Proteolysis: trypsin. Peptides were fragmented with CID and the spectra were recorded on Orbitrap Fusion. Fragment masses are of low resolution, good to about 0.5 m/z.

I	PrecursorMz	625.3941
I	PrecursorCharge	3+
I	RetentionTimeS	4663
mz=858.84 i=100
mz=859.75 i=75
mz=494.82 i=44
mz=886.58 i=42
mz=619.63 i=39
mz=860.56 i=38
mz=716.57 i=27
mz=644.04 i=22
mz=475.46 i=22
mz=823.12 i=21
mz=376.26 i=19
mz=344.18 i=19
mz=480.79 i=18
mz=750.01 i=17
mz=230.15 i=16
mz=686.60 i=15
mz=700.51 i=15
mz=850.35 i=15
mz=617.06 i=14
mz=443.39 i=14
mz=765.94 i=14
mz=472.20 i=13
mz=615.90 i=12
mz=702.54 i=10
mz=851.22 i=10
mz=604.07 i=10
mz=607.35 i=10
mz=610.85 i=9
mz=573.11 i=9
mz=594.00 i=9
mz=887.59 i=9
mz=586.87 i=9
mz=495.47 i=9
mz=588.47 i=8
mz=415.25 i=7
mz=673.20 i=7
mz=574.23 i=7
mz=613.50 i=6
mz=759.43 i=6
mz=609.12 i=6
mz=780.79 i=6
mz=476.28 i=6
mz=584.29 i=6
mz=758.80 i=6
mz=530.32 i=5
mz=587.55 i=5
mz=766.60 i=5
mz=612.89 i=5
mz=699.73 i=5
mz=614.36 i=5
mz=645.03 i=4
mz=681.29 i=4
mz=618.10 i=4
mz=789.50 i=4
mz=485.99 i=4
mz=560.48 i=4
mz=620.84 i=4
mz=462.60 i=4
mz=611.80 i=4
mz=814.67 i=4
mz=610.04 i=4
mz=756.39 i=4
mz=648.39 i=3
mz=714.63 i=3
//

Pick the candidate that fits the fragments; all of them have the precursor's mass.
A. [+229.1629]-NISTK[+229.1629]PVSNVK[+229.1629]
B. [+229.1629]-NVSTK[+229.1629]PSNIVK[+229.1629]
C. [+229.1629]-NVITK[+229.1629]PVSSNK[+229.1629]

B fits best. A count of matched b and y ions gives 8 for A, 17 for B and 8 for C.

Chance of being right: 0.99
Peak labels: 376.26 [y1+], 475.46 [y2+], 588.47 [y3+], 702.54 [y4+], 789.50 [y5+], 886.58 [y6+], 673.20 [y8++], 716.57 [y9++], 765.94 [y10++], 344.18 [b1+], 443.39 [b2+], 530.32 [b3+], 494.82 [b5++], 586.87 [b7++], 644.04 [b8++], 700.51 [b9++], 750.01 [b10++], 619.63 [p-H2O+++], 476.28 [y2+ isotope], 887.59 [y6+ isotope]